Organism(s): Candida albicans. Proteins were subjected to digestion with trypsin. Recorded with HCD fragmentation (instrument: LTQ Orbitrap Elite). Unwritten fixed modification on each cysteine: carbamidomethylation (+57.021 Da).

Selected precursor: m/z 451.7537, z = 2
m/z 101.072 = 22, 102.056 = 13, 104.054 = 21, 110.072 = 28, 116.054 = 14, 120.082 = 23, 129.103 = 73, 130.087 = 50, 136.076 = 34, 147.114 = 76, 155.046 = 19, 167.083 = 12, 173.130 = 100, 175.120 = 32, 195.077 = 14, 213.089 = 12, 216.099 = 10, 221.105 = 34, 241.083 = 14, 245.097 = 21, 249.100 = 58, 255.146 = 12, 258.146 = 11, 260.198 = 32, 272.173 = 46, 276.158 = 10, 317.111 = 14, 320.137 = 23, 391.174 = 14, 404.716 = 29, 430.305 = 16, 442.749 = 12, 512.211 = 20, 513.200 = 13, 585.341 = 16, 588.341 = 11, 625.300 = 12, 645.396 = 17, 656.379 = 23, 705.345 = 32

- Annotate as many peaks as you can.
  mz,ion
147.114,y1 +K
260.198,y2 +L
430.305,y4 +GI
645.396,y6 +SQ
129.103,y1-H2O
130.087,y1-NH3
241.083,b2-NH3
512.211,b5-H2O
513.200,b5-NH3
625.300,b6-H2O
101.072,a1
442.749,prec-H2O²⁺
102.056,imm E

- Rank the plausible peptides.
  - QESQGILK - fairly confident, 85%

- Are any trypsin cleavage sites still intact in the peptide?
  It has none.

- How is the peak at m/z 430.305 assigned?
  The ion y4 gives the peak at m/z 430.305; it corresponds to the last 4 residues (GILK), charge 1+.